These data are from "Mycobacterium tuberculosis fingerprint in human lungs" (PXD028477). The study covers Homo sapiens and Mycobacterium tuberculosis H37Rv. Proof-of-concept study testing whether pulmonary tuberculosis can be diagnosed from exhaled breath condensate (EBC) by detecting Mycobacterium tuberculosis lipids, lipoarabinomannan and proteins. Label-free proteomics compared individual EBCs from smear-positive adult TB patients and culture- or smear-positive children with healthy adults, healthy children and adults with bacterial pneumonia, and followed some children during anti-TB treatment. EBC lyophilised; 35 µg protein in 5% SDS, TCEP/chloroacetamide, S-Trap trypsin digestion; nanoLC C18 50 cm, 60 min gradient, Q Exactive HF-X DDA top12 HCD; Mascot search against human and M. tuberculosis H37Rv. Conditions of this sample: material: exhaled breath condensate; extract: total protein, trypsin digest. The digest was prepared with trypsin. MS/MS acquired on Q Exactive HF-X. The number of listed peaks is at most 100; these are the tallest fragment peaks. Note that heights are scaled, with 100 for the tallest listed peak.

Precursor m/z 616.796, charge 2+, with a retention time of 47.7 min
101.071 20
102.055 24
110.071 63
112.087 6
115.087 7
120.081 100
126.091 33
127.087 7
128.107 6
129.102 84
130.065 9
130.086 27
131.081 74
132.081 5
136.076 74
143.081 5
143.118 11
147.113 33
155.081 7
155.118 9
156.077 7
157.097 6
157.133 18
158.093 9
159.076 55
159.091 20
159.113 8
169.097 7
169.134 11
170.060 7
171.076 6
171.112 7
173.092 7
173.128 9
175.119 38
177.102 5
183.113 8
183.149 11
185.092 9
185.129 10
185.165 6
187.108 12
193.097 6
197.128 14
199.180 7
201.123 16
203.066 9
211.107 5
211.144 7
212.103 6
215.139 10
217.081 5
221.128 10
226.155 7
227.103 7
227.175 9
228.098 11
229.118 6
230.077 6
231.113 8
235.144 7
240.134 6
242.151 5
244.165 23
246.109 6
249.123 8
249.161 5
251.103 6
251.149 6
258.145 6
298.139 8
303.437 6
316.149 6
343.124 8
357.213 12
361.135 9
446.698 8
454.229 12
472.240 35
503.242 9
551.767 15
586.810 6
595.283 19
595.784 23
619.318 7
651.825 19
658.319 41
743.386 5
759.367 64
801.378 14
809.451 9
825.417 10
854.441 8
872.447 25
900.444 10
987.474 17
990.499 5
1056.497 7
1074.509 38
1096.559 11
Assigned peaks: y_1 (147.113), y_3 (357.213), y_4 (472.240), y_5 (658.319), y_6 (759.367), y_7 (872.447), y_8 (987.474), y_9 (1074.509), b_2 (159.076), b_3 (246.109), b_4 (361.135), y_1-H2O (129.102), y_1-NH3 (130.086), y_4-H2O (454.229), y_7-H2O (854.441), y_9-H2O (1056.497), b_3-H2O (228.098), b_4-H2O (343.124), a_2 (131.081), SDL-H2O internal (298.139), SDL internal (316.149), Imm-W (159.091)
Leading candidate: SASDLTWDN[Ammonia-loss]LK
Conf.: 75%